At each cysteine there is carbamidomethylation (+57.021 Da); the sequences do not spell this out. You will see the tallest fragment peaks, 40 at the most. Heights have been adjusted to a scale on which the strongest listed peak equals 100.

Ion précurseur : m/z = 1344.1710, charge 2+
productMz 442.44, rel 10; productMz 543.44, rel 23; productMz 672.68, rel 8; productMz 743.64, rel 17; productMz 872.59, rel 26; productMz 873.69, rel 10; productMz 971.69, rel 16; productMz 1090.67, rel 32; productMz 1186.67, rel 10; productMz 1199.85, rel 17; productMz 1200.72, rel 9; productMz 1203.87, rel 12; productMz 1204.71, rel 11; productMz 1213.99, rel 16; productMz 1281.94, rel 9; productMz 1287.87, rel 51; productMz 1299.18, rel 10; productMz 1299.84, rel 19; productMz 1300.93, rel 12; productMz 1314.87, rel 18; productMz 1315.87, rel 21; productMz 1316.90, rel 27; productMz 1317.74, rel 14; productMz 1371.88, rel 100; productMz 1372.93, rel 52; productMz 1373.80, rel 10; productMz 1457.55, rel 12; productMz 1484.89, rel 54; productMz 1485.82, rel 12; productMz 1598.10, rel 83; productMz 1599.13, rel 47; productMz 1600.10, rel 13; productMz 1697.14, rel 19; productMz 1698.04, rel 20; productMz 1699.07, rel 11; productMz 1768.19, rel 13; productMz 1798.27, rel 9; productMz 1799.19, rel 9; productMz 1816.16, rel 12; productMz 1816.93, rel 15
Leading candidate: NFIGDEPFAVLLGDDIVQ[Deamidated]AETPGLR 98%
Modified residues: deamidation on Q18 | Mass error: -8.0 ppm | Matched intensity: 81% | Cleavages seen: 14 of 24 | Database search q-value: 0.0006 | Precursor neutral mass: 2686.327 Da
Ions assigned:
1371.88	y13
1598.10	y15
1484.89	y14
1372.93	y13+i
1599.13	y15+i
1090.67	b10
1316.90	b12
872.59	y8
543.44	y5
1698.04	y16+i
1697.14	y16
1299.84	b12-NH3
1314.87	y12
743.64	y7
1199.85	y11
971.69	y9
1213.99	y23(2+)
1317.74	b12+i
1768.19	y17
1485.82	y14+i
1203.87	b11
1300.93	b12-NH3+i
1816.16	b17
1204.71	b11+i
1186.67	b11-NH3
442.44	y4
873.69	y8+i
1200.72	y11+i
672.68	y6

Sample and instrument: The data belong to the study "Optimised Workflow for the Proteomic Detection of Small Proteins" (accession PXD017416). The specimen is from Bacillus subtilis subsp. subtilis str. 168. Recorded for this sample: strain: 168 trp+; material: cells (intracellular proteins); extract: Arg-C digest; method: LTQ Orbitrap Elite, CID. MS/MS fragmentation: CID. Fragment tolerance: 0.5 m/z.